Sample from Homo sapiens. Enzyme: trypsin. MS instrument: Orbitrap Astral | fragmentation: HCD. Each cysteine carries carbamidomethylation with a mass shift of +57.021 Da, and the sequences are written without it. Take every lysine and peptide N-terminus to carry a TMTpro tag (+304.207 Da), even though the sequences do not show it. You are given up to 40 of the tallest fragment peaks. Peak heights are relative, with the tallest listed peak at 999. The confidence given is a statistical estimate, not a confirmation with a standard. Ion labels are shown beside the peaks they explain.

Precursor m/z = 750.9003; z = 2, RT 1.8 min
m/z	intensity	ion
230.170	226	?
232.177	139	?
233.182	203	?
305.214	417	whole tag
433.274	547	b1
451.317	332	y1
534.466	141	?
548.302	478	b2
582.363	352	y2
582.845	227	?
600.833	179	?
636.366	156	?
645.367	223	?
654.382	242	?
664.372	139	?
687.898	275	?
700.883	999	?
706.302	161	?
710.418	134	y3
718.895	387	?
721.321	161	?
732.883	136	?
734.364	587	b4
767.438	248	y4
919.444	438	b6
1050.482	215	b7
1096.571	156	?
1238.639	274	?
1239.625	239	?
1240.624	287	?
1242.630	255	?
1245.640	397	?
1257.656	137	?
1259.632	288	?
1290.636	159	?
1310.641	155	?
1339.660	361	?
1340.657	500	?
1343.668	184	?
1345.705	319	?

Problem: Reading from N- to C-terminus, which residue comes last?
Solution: Residue: lysine (K).

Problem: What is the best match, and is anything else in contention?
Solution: QDADGQMK
How sure: 0.99
Next best: n/a

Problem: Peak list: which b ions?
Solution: b1, b2, b4, b6 and b7.

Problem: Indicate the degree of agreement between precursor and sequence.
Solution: Referenced to the computed m/z of 750.9022, the error is -2.6 ppm.